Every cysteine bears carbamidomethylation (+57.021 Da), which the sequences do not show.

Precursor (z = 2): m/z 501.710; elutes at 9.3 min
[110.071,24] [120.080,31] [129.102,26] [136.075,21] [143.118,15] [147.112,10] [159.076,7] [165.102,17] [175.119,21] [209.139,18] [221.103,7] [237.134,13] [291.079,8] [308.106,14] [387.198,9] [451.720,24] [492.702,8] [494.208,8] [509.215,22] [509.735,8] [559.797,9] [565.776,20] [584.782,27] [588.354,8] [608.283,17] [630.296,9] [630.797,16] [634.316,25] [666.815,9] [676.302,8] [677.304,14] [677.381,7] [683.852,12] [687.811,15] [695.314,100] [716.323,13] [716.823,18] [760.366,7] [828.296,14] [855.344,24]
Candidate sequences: {"FCSVSCSR": "very high"}
Modified residues: only the fixed ones; Formula: C39H63N13O14S2; Calculated monoisotopic mass: 1001.4059 Da; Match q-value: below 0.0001; Order not shown by the fragments: S5-S7
Fragment ions:
695.314 → y(6)
120.080 → imm(F)
855.344 → y(7)
509.215 → y(4)
175.119 → y(1)
608.283 → y(5)
677.304 → y(6)-H2O
308.106 → b(2)
828.296 → b(7)
494.208 → b(4)
492.702 → precursor-H2O^2

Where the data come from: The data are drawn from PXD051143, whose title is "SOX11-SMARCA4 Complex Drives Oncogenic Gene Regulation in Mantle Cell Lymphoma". This sample is of Homo sapiens origin. Protein cleavage by trypsin. Spectra from Orbitrap Fusion Lumos, fragmentation method HCD.